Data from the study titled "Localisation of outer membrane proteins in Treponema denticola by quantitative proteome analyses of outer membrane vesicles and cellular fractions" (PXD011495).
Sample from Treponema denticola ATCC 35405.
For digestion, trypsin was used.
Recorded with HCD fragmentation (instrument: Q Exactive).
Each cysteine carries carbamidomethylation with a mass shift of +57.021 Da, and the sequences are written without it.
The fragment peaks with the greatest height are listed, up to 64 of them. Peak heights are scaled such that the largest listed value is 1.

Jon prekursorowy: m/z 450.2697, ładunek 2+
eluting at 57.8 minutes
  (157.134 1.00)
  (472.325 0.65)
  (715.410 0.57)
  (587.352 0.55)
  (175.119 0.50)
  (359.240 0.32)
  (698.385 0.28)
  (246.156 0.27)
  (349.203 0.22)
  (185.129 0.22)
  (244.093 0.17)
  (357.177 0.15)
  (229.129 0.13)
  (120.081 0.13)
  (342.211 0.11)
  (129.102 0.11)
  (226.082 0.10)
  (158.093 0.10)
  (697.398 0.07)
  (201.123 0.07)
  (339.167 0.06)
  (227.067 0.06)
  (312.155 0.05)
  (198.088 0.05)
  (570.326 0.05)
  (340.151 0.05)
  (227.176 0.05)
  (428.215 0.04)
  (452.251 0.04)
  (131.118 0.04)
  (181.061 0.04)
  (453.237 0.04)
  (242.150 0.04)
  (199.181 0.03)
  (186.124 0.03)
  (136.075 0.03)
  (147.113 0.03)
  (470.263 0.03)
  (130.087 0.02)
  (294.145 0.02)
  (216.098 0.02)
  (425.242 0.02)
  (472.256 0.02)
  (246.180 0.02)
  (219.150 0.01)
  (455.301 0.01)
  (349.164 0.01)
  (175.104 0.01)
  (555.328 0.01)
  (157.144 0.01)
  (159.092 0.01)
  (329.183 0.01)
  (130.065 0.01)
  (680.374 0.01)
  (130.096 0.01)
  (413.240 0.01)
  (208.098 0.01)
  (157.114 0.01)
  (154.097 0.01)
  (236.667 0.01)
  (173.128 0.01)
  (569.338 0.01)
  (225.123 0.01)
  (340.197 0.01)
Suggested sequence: ALQDILAR - 99%
Mods: none
Elemental formula: C39H70N12O12
Mass error: +1.4 ppm
Intensity explained: 82%
Bond coverage: 6 of 7
Protein's organism: Treponema denticola
Precursor neutral mass: 898.525 Da
Peak identities:
  (157.134 1.00) a2
  (472.325 0.65) y4
  (715.410 0.57) y6
  (587.352 0.55) y5
  (175.119 0.50) y1
  (359.240 0.32) y3
  (698.385 0.28) y6-NH3
  (246.156 0.27) y2
  (349.203 0.22) y6-H2O++
  (185.129 0.22) b2
  (244.093 0.17) internal-QD
  (357.177 0.15) internal-LQD
  (229.129 0.13) y2-NH3
  (120.081 0.13) ?
  (342.211 0.11) y3-NH3
  (129.102 0.11) ?
  (226.082 0.10) ?
  (158.093 0.10) y1-NH3
  (697.398 0.07) y6-H2O
  (201.123 0.07) ?
  (339.167 0.06) ?
  (227.067 0.06) ?
  (312.155 0.05) ?
  (198.088 0.05) ?
  (570.326 0.05) y5-NH3
  (340.151 0.05) ?
  (227.176 0.05) internal-IL
  (428.215 0.04) b4
  (452.251 0.04) ?
  (131.118 0.04) ?
  (181.061 0.04) ?
  (453.237 0.04) ?
  (242.150 0.04) internal-LQ
  (199.181 0.03) internal-IL-CO
  (186.124 0.03) ?
  (136.075 0.03) ?
  (147.113 0.03) ?
  (470.263 0.03) internal-LQDI
  (130.087 0.02) ?
  (294.145 0.02) ?
  (216.098 0.02) internal-QD-CO
  (425.242 0.02) ?
  (472.256 0.02) ?
  (246.180 0.02) ?
  (219.150 0.01) ?
  (455.301 0.01) y4-NH3
  (349.164 0.01) ?
  (175.104 0.01) ?
  (555.328 0.01) ?
  (157.144 0.01) ?
  (159.092 0.01) ?
  (329.183 0.01) ?
  (130.065 0.01) ?
  (680.374 0.01) ?
  (130.096 0.01) ?
  (413.240 0.01) internal-DILA
  (208.098 0.01) ?
  (157.114 0.01) ?
  (154.097 0.01) ?
  (236.667 0.01) y4++
  (173.128 0.01) ?
  (569.338 0.01) y5-H2O
  (225.123 0.01) ?
  (340.197 0.01) ?